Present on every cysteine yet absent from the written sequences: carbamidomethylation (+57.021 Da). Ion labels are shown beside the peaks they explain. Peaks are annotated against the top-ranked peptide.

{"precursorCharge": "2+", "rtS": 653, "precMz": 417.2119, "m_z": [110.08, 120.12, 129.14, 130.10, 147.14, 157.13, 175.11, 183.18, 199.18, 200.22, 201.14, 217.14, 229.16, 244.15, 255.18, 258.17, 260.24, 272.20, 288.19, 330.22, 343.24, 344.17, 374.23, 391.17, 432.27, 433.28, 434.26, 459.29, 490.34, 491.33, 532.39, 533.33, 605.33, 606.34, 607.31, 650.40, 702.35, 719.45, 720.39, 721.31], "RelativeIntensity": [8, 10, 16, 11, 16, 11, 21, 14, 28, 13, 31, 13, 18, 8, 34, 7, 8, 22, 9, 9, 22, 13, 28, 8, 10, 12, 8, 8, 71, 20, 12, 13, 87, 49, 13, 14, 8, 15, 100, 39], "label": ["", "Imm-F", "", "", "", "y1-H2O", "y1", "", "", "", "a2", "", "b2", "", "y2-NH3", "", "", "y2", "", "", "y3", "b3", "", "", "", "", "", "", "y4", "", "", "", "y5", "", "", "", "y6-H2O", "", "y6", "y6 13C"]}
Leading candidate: IDDFAPR, probability 99%
Molecular formula: C37H56N10O12; Calculated mass: 832.4079 Da; Explained intensity: 57%; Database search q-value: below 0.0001; Protein match: Methylmalonyl-CoA mutase, large subunit (Nmar_0954, A9A2D9); Order taken from the database: none

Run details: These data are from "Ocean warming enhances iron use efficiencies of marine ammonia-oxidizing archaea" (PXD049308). Taxonomy: Nitrosopumilus maritimus SCM1. Experimental condition: strain: SCM1; material: whole cells; medium: trace metal clean medium with 1 mM ammonia. Peptides were generated by digestion with trypsin. Acquired on Orbitrap Fusion. Fragment tolerance: 0.5 m/z.